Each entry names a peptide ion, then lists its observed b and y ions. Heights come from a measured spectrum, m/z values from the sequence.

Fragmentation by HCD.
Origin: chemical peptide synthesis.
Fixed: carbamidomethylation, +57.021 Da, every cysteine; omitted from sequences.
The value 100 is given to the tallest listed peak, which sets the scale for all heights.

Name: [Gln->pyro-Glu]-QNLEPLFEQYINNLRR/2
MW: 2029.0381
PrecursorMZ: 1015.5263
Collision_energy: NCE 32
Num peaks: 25
175.119 34 y1
226.082 2 b2
331.220 3 y2
339.166 34 b3
444.304 2 y3
468.209 24 b4
538.802 29 y8^2
558.347 3 y4
565.262 8 b5
603.323 4 y9^2
672.390 3 y5
676.857 7 y10^2
678.346 6 b6
781.926 100 y12^2
785.474 3 y6
825.414 3 b7
846.447 6 y13^2
902.989 4 y14^2
948.537 3 y7
1076.596 4 y8
1205.639 3 y9
1245.579 1 b10
1352.707 3 y10
1562.844 4 y12
1855.934 3 b15

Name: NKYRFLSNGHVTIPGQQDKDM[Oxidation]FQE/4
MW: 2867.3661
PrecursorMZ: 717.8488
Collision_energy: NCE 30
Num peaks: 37
136.074 3 imm Y
148.060 44 y1
276.119 10 y2
406.544 2 b10^3
423.187 4 y3
439.567 3 b11^3
473.249 15 b12^3
510.944 7 b13^3
528.719 1 y8^2
543.295 2 b14^3
562.310 4 b4
604.988 3 b16^3
609.312 39 b10^2
621.259 2 y10^2
647.674 1 b17^3
658.847 46 b11^2
669.785 6 y11^2
709.378 73 b5
765.912 100 b13^2
767.057 13 b20^3
813.345 3 y6
814.439 4 b14^2
816.069 23 b21^3
822.462 2 b6
842.950 20 b15^2
865.092 6 b22^3
906.979 13 b16^2
907.778 2 b23^3
928.372 8 y7
971.008 3 b17^2
1028.522 5 b18^2
1056.430 5 y8
1080.505 5 y19^2
1092.569 2 b19^2
1217.617 2 b10
1338.563 1 y11
1530.818 3 b13

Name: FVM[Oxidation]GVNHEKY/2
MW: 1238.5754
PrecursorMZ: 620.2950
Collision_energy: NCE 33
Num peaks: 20
182.081 22 y1
247.144 78 b2
310.176 34 y2
394.180 32 b3
395.198 12 y6^2
423.709 3 y7^2
439.219 13 y3
451.201 14 b4
497.227 57 y8^2
546.761 35 y9^2
550.269 3 b5
576.278 27 y4
664.312 5 b6
690.321 34 y5
789.389 11 y6
801.371 9 b7
846.410 98 y7
993.446 100 y8
1058.509 3 b9
1092.514 8 y9

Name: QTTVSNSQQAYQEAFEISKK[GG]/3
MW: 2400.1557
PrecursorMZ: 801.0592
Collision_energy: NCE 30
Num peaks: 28
230.114 30 b2
331.161 7 b3
389.251 28 y2
430.230 9 b4
433.243 3 y6^2
476.283 100 y3
517.262 5 b5
589.367 64 y4
631.305 8 b6
678.843 5 y10^2
718.409 53 y5
778.391 5 y12^2
846.395 7 b8
865.478 86 y6
885.936 7 y14^2
936.515 81 y7
942.958 4 y15^2
974.454 8 b9
986.474 21 y16^2
1036.008 4 y17^2
1045.491 17 b10
1065.557 69 y8
1086.532 5 y18^2
1193.616 40 y9
1208.554 5 b11
1356.679 36 y10
1427.717 22 y11
1555.775 7 y12

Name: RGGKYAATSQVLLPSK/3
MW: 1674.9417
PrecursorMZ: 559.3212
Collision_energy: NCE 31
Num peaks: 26
147.113 11 y1
234.145 13 y2
281.658 4 b5^2
317.177 10 b6^2
331.198 100 y3
352.696 11 b7^2
399.246 7 b4
403.219 5 b8^2
444.282 20 y4
446.735 4 b9^2
510.765 16 b10^2
557.366 19 y5
560.299 26 b11^2
562.310 5 b5
616.841 17 b12^2
633.347 6 b6
656.434 14 y6
673.383 5 b13^2
704.384 7 b7
784.493 6 y7
805.432 3 b8
871.525 10 y8
892.464 2 b9
972.572 7 y9
1020.522 2 b10
1043.609 3 y10

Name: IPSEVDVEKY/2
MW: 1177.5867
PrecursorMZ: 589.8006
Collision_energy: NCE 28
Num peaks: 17
182.081 8 y1
211.144 9 b2
298.176 1 b3
310.176 12 y2
427.219 2 b4
439.219 3 y3
526.287 2 b5
533.259 100 y9^2
538.287 4 y4
641.314 3 b6
653.314 4 y5
740.383 2 b7
752.383 3 y6
869.425 4 b8
881.425 3 y7
968.457 13 y8
1065.510 12 y9

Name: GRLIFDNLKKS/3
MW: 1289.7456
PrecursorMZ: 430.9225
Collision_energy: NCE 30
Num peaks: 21
106.050 13 y1
214.130 12 b2
234.145 16 y2
238.166 5 y4^2
294.187 2 b5^2
295.187 14 y5^2
327.214 28 b3
352.701 6 y6^2
362.240 25 y3
426.235 5 y7^2
440.298 100 b4
475.324 15 y4
587.366 19 b5
589.367 11 y5
593.359 5 b10^2
617.369 4 y10^2
702.393 40 b6
704.394 22 y6
816.436 21 b7
851.462 5 y7
929.520 9 b8

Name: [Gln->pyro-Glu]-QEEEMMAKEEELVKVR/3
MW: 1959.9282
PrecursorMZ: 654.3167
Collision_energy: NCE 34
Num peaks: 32
175.119 36 y1
201.645 3 y3^2
241.082 100 b2
251.179 10 y4^2
274.187 25 y2
307.721 11 y5^2
370.124 54 b3
372.242 7 y6^2
402.282 77 y3
436.764 6 y7^2
499.167 79 b4
501.285 7 y8^2
501.351 84 y4
565.332 66 y9^2
600.851 76 y10^2
614.435 52 y5
630.208 24 b5
666.371 82 y11^2
731.891 47 y12^2
743.477 39 y6
761.248 8 b6
796.413 23 y13^2
860.934 8 y14^2
872.520 44 y7
960.380 3 b8
1001.563 61 y8
1089.423 9 b9
1129.658 16 y9
1200.695 11 y10
1218.465 6 b10
1331.735 3 y11
1347.508 8 b11

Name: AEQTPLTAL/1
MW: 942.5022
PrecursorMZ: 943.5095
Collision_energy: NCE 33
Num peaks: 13
132.102 2 y1
201.087 22 b2
203.139 6 y2
304.187 27 y3
329.146 36 b3
417.271 5 y4
430.193 37 b4
514.324 100 y5
527.246 7 b5
615.371 10 y6
640.330 9 b6
741.378 5 b7
812.415 3 b8